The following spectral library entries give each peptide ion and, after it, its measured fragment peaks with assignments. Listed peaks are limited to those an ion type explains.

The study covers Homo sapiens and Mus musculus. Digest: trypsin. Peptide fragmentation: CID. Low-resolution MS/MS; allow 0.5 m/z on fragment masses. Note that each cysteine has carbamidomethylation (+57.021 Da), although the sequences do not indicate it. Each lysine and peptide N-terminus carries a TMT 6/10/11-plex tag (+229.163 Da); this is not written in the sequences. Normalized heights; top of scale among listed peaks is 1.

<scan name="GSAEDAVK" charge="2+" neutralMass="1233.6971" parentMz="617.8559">
<mz_array>546.33 689.21 609.08 376.17 574.07 859.41 661.25 760.15 475.31 358.13 662.21 761.07 831.26</mz_array>
<intensity_array>1.00 0.96 0.82 0.35 0.23 0.16 0.15 0.15 0.11 0.09 0.08 0.06 0.05</intensity_array>
<ion>"y3+" "b5+" "precursor-H2O++" "y1+" "b4+" "b7+" "y4+" "b6+" "y2+" "y1-H2O+" "y4+ iso1" "b6+ iso1" "a7+"</ion>
</scan>
Confidence: high, 95%

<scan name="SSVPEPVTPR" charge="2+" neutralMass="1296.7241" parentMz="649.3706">
<mz_array>640.49 569.16 729.20 795.26 503.27 376.15 404.11 730.26 475.11 570.29 925.40 796.31 255.11</mz_array>
<intensity_array>1.00 0.92 0.79 0.69 0.44 0.29 0.26 0.22 0.21 0.17 0.15 0.13 0.11</intensity_array>
<ion>"precursor-H2O++" "y5+" "b5+" "y7+" "b3+" "a2+" "b2+" "b5+ iso1" "a3+" "y5+ iso1" "b7+" "y7+ iso1" "y2-NH3+"</ion>
</scan>
Confidence: very high, 98%

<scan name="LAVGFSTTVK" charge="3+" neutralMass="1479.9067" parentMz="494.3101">
<mz_array>553.44 544.39 376.15 488.14 475.23 503.77 476.35 377.12 444.26 576.34 717.32</mz_array>
<intensity_array>1.00 0.85 0.52 0.41 0.36 0.23 0.11 0.09 0.09 0.09 0.04</intensity_array>
<ion>"b9++" "b9-H2O++" "y1+" "precursor-H2O+++" "y2+" "b8++" "y2+ iso1" "y1+ iso1" "b7-H2O++" "y3+" "b5+"</ion>
</scan>
Confidence: very high, 99%

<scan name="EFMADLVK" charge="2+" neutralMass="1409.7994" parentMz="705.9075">
<mz_array>823.30 588.31 376.23 637.24 824.38 589.38 696.75 1052.38 475.12 506.27 774.28 359.02 905.50</mz_array>
<intensity_array>1.00 0.85 0.33 0.32 0.24 0.22 0.21 0.18 0.16 0.16 0.14 0.12 0.12</intensity_array>
<ion>"b5+" "y3+" "y1+" "b3+" "b5+ iso1" "y3+ iso1" "precursor-H2O++" "y7+" "y2+" "b2+" "y5+" "b1+" "y6+"</ion>
</scan>
Confidence: very high, 99%

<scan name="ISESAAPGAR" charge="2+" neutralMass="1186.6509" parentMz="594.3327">
<mz_array>788.37 845.42 585.32 629.31 383.14 343.22 717.34 559.26 400.10 846.42 315.17 1013.41 789.49 758.38 430.22 646.29 471.16 542.16 630.34 942.40 1014.47 175.04 718.50 531.25 689.41</mz_array>
<intensity_array>1.00 0.90 0.51 0.47 0.44 0.35 0.34 0.33 0.25 0.23 0.22 0.21 0.16 0.12 0.12 0.11 0.10 0.10 0.07 0.07 0.06 0.06 0.06 0.06 0.05</intensity_array>
<ion>"b6+" "y9+" "precursor-H2O++" "y7+" "y4-NH3+" "b1+" "b5+" "b3+" "y4+" "y9+ iso1" "a1+" "b9+" "b6+ iso1" "y8+" "b2+" "b4+" "y5+" "y6+" "y7+ iso1" "b8+" "b9+ iso1" "y1+" "b5+ iso1" "a3+" "a5+"</ion>
</scan>
Confidence: very high, 99%